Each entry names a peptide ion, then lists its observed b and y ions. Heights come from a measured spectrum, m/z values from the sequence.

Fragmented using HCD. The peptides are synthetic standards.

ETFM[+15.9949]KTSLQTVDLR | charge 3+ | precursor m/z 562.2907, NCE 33
175.119,12.8 y1
202.119,0.5 y3^2+
231.098,5.3 b2
251.653,2.7 y4^2+
288.203,100.0 y2
302.177,1.8 y5^2+
366.206,1.3 y6^2+
378.166,1.2 b3
403.230,24.3 y3
502.298,20.4 y4
525.201,0.8 b4
541.763,1.4 b9^2+
580.835,7.2 y10^2+
592.287,0.6 b10^2+
603.346,71.3 y5
653.296,0.7 b5
654.353,7.0 y11^2+
727.887,6.3 y12^2+
731.405,30.0 y6
754.344,1.2 b6
778.411,2.2 y13^2+
841.376,2.6 b7
844.489,4.6 y7
931.521,6.5 y8
954.460,1.8 b8
1032.568,7.1 y9
1160.663,3.2 y10

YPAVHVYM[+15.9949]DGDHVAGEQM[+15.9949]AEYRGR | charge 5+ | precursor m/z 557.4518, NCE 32
130.085,3.4 y3^3+
175.119,4.8 y1
232.140,2.8 y2
261.123,6.8 b2
276.156,17.3 y4^2+
284.648,5.4 b5^2+
332.160,3.0 b3
334.182,2.9 b6^2+
376.196,3.3 y6^2+
467.868,3.9 b12^3+
507.241,8.3 y13^3+
513.743,5.7 y8^2+
564.590,9.8 y15^3+
568.288,9.3 b5
602.932,8.4 y16^3+
606.775,32.3 y10^2+
642.294,100.0 y11^2+
651.944,7.9 y17^3+
667.356,7.0 b6
691.828,29.9 y12^2+
701.298,6.5 b12^2+
706.299,16.0 y18^3+
739.321,9.7 y19^3+
760.357,7.5 y13^2+
785.008,6.8 y20^3+
846.381,3.7 y15^2+
903.895,4.8 y16^2+
1058.944,3.5 y18^2+

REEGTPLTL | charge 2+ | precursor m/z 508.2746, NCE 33
132.102,49.8 y1
233.150,70.9 y2
286.151,3.8 b2
287.135,2.2 b5^2+
335.661,3.3 b6^2+
415.194,3.8 b3
442.727,10.6 b8^2+
443.286,7.2 y4
472.215,5.0 b4
573.263,100.0 b5
601.356,4.5 y6
670.315,4.0 b6
783.400,97.8 b7
884.447,21.6 b8

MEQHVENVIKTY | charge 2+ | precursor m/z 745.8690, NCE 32
182.081,14.9 y1
261.090,9.8 b2
283.129,31.9 y2
389.149,9.6 b3
411.224,42.9 y3
434.685,10.1 b7^2+
484.219,5.9 b8^2+
524.308,7.0 y4
526.208,33.7 b4
551.798,2.9 y9^2+
604.808,1.1 b10^2+
615.828,1.4 y10^2+
625.276,39.9 b5
655.332,19.7 b11^2+
680.349,1.2 y11^2+
737.419,1.1 y6
754.319,20.8 b6
866.462,4.8 y7
868.362,53.8 b7
965.530,6.0 y8
967.430,100.0 b8
1080.514,46.9 b9
1102.589,7.7 y9
1208.609,3.7 b10
1230.648,1.3 y10